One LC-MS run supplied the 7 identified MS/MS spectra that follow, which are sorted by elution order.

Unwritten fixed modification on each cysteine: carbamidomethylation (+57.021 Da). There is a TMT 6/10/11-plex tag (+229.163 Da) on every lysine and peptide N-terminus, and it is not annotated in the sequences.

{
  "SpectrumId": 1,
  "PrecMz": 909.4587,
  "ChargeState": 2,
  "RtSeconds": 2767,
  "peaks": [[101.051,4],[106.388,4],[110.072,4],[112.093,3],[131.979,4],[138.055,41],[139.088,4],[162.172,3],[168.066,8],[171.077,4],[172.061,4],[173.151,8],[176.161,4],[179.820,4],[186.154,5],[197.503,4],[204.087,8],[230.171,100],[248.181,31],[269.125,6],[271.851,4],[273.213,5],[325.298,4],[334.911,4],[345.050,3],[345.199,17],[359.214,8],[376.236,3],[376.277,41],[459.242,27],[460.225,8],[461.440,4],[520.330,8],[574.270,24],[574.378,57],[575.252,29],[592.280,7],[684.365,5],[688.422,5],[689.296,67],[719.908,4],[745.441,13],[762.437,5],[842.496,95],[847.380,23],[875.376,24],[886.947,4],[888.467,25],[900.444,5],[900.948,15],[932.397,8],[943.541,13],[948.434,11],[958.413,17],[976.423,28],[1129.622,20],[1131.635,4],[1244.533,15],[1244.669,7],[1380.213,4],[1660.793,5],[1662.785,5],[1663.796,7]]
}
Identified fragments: 230.171 is intact tag | 269.125 is int. PGN | 345.199 is b1 | 376.277 is y1 | 459.242 is b2 | 574.270 is b3 | 574.378 is y3 | 688.422 is y4 | 689.296 is b4 | 745.441 is y5 | 842.496 is y6 | 847.380 is a5 | 875.376 is b5 | 900.444 is parent-H2O²⁺ | 900.948 is parent-NH3²⁺ | 943.541 is y7 | 948.434 is a6 | 958.413 is b6-H2O | 976.423 is b6 | 1129.622 is y8 | 1244.533 is b9
Proposed peptides:
* DNDN[+0.9840]WTPGNPTK	0.90
* DN[+0.9840]DNWTPGNPTK	0.05
Same sequence; the site is what is uncertain.
PTMs: deamidation on N4; Calculated mass: 1816.8997 Da; Protein: Fibrinogen beta chain (fgb, I3K9D6); Measured neutral mass: 1816.903 Da

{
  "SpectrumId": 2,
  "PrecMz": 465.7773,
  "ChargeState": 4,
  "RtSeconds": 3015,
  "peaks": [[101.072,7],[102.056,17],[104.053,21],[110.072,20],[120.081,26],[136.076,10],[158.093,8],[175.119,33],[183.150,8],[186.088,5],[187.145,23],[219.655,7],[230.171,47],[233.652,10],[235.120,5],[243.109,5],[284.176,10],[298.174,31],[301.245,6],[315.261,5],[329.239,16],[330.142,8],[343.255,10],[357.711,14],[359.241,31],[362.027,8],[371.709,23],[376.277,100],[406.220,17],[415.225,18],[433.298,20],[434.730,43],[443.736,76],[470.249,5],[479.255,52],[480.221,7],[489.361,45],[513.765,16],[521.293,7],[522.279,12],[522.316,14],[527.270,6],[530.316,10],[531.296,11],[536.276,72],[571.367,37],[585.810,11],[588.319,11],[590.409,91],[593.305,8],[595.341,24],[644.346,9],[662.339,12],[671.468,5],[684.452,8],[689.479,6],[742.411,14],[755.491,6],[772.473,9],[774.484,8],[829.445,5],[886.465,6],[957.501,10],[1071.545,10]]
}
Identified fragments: 102.056 is imm. E | 110.072 is imm. H | 120.081 is imm. F | 158.093 is int. AN-CO | 186.088 is int. AN | 230.171 is intact tag | 233.652 is b2²⁺ | 243.109 is int. GAN | 298.174 is b3²⁺ | 301.245 is a1 | 329.239 is b1 | 330.142 is int. SGAN | 371.709 is b4²⁺ | 376.277 is y1 | 406.220 is b5-H2O²⁺ | 415.225 is b5²⁺ | 434.730 is b6-H2O²⁺ | 443.736 is b6²⁺ | 470.249 is b7-H2O²⁺ | 479.255 is b7²⁺ | 489.361 is y2 | 527.270 is b8-H2O²⁺ | 536.276 is b8²⁺ | 585.810 is b9²⁺ | 590.409 is y3 | 595.341 is b3 | 671.468 is y4-H2O | 689.479 is y4 | 742.411 is b4 | 829.445 is b5 | 886.465 is b6 | 957.501 is b7 | 1071.545 is b8
Proposed peptides:
* VHEFSGANVVTLK as its M+1 isotope	0.99
PTMs: only the fixed ones; Calculated mass: 1858.0718 Da; Protein: Thioredoxin (LOC100690837, I3K546); Measured neutral mass: 1859.080 Da (M+1 peak)

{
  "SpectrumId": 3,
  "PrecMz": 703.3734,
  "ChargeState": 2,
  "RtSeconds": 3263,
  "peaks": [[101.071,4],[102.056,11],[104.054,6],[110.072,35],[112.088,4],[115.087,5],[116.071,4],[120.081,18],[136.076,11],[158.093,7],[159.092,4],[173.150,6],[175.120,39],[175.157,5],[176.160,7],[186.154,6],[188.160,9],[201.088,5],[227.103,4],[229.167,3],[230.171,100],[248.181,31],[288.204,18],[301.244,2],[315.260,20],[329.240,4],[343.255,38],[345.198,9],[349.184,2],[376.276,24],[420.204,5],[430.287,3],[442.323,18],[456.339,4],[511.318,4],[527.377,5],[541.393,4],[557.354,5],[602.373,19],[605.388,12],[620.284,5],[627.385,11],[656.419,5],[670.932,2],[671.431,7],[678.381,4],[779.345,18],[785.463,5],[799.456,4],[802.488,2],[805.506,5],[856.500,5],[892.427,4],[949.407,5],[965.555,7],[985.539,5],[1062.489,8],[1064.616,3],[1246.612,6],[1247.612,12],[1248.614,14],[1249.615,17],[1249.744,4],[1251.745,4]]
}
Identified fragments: 102.056 is imm. E | 104.054 is imm. M | 112.088 is imm. R-NH3 | 158.093 is y1-NH3 | 175.120 is y1 | 230.171 is intact tag | 315.260 is a1 | 343.255 is b1 | 420.204 is y3 | 456.339 is b2 | 527.377 is b3 | 620.284 is y5 | 656.419 is b4 | 785.463 is b5 | 856.500 is b6 | 949.407 is y8 | 985.539 is b7 | 1062.489 is y9
Proposed peptides:
* LLAEEAENMR as its M+1 isotope	0.99
PTMs: only the fixed ones; Calculated mass: 1403.7282 Da; Protein: Plectin b (plecb, A0A669E617); Measured neutral mass: 1404.732 Da (M+1 peak)

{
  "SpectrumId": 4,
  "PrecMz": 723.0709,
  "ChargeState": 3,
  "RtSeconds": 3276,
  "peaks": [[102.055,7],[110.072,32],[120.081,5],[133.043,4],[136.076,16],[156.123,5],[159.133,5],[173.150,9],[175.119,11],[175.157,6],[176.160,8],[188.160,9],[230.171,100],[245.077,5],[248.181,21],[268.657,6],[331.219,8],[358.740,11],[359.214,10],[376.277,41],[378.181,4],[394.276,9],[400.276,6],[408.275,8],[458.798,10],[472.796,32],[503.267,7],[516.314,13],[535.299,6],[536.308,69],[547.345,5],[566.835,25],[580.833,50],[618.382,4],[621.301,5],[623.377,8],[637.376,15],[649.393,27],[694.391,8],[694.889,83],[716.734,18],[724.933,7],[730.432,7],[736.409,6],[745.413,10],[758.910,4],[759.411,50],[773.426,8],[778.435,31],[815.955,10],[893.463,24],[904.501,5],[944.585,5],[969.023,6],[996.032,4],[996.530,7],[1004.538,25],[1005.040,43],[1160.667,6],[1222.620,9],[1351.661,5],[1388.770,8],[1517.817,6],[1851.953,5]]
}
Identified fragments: 102.055 is imm. E | 133.043 is imm. C(cam) | 230.171 is intact tag | 245.077 is int. DE | 268.657 is y2²⁺ | 331.219 is a1 | 358.740 is b2²⁺ | 359.214 is b1 | 376.277 is y1 | 408.275 is b3²⁺ | 472.796 is b4²⁺ | 516.314 is b5²⁺ | 536.308 is y2 | 580.833 is b6²⁺ | 637.376 is b7²⁺ | 649.393 is y3 | 694.889 is b8²⁺ | 716.734 is parent-H2O³⁺ | 759.411 is b9²⁺ | 778.435 is y4 | 815.955 is b10²⁺ | 893.463 is y5 | 904.501 is y11²⁺ | 944.585 is b4 | 1160.667 is b6 | 1222.620 is y8 | 1351.661 is y9 | 1388.770 is b8 | 1517.817 is b9
Proposed peptides:
* EKVESELDEICK as its M+1 isotope	0.99
PTMs: only the fixed ones; Calculated mass: 2165.1858 Da; Protein: Tyrosine 3-monooxygenase/tryptophan 5-monooxygenase activation protein, theta polypeptide b (YWHAQ, I3J728); Measured neutral mass: 2166.191 Da (M+1 peak)

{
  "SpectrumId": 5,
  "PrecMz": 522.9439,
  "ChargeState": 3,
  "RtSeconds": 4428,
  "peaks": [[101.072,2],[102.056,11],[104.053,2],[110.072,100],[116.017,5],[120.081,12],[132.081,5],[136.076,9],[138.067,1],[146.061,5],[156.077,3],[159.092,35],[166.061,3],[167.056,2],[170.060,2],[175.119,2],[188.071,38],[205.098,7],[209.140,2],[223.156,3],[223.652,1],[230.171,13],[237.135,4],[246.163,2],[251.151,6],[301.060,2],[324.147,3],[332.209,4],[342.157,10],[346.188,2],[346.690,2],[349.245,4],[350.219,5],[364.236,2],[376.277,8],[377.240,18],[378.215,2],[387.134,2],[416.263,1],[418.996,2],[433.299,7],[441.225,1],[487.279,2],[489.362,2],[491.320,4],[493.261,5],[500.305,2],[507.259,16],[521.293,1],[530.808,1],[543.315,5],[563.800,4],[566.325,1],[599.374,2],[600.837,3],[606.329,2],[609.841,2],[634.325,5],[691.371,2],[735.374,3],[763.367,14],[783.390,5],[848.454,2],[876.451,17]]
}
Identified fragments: 102.056 is imm. E | 110.072 is imm. H | 120.081 is imm. F | 159.092 is imm. W | 205.098 is y1 | 209.140 is int. VH-CO | 223.156 is int. LH-CO | 230.171 is intact tag | 237.135 is int. VH | 251.151 is int. LH | 324.147 is y2-H2O | 342.157 is y2 | 346.188 is y5²⁺ | 349.245 is a1 | 350.219 is int. HLV | 364.236 is int. LHL | 377.240 is b1 | 387.134 is int. PCE | 441.225 is y3 | 487.279 is int. HLVH | 507.259 is b6²⁺ | 563.800 is b7²⁺ | 606.329 is a3 | 634.325 is b3 | 691.371 is y5 | 735.374 is a4 | 763.367 is b4 | 848.454 is a5 | 876.451 is b5
Proposed peptides:
* FPCELHLVHW	0.99
PTMs: only the fixed ones; Calculated mass: 1565.8016 Da; Protein: Carbonic anhydrase (cahz, A0A669DDJ1); Measured neutral mass: 1565.810 Da

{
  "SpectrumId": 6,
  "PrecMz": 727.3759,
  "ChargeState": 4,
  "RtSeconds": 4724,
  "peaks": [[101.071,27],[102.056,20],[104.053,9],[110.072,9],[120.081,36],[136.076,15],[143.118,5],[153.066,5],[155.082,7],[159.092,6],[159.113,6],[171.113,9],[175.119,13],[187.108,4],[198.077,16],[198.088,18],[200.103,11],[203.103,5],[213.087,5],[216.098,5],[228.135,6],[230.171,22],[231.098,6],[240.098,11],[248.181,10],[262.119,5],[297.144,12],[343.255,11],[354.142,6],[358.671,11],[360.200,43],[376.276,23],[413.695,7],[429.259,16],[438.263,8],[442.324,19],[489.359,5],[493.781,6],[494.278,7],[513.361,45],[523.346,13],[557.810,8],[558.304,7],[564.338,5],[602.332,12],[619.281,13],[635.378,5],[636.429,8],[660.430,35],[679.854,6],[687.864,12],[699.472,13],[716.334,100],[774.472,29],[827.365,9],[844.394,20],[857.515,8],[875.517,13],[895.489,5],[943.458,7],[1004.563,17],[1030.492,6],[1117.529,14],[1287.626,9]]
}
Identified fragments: 101.071 is imm. Q | 102.056 is imm. E | 104.053 is imm. M | 120.081 is imm. F | 143.118 is int. VA-CO | 155.082 is int. PG | 159.113 is int. SV-CO | 171.113 is int. VA | 175.119 is y1 | 187.108 is int. SV | 198.088 is int. NT-H2O | 200.103 is int. QA | 203.103 is int. TE-CO | 213.087 is int. TE-H2O | 216.098 is int. NT | 228.135 is int. VQ | 230.171 is intact tag | 231.098 is int. TE | 262.119 is int. FN | 343.255 is b1 | 358.671 is y7²⁺ | 360.200 is y3 | 413.695 is y8-H2O²⁺ | 442.324 is b2 | 513.361 is b3 | 619.281 is y6 | 660.430 is b4 | 716.334 is y7 | 774.472 is b5 | 827.365 is y8-NH3 | 844.394 is y8 | 857.515 is b6-H2O | 875.517 is b6 | 943.458 is y9 | 1004.563 is b7 | 1030.492 is y10 | 1117.529 is y11 | 1287.626 is y13
Proposed peptides:
* LVAFNTEQAGGGMLGLSSVQPGSDGQR as its M+1 isotope	0.99
PTMs: only the fixed ones; Calculated mass: 2904.4603 Da; Protein: Coronin (CORO7, I3JCE2); Measured neutral mass: 2905.474 Da (M+1 peak)

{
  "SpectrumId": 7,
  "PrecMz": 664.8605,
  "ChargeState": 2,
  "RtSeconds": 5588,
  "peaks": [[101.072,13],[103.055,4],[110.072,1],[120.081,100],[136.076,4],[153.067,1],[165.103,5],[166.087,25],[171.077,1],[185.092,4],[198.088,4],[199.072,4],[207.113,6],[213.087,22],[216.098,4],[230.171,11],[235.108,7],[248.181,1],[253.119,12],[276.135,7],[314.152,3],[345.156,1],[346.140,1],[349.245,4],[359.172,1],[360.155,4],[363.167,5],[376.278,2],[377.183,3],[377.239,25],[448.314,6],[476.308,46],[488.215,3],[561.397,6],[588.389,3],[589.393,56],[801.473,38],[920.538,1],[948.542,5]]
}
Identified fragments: 101.072 is imm. Q | 120.081 is imm. F | 166.087 is y1 | 185.092 is int. PD-CO | 198.088 is int. QS-H2O | 213.087 is int. PD | 216.098 is int. QS | 230.171 is intact tag | 235.108 is y2-H2O | 253.119 is y2 | 276.135 is int. FQ | 349.245 is a1 | 360.155 is int. PDF | 363.167 is y3-H2O | 377.239 is b1 | 448.314 is a2 | 476.308 is b2 | 488.215 is int. PDFQ | 561.397 is a3 | 589.393 is b3 | 801.473 is b5 | 948.542 is b6
Proposed peptides:
* FVIPDFQSF	0.99
PTMs: only the fixed ones; Calculated mass: 1327.7015 Da; Measured neutral mass: 1327.706 Da

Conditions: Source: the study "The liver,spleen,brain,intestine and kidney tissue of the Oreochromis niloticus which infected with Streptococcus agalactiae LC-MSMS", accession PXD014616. Sampled organism(s): Oreochromis niloticus niloticus. Conditions of this sample: fraction: 5. Digestion of the proteins employed trypsin. Measured on Q Exactive (HCD).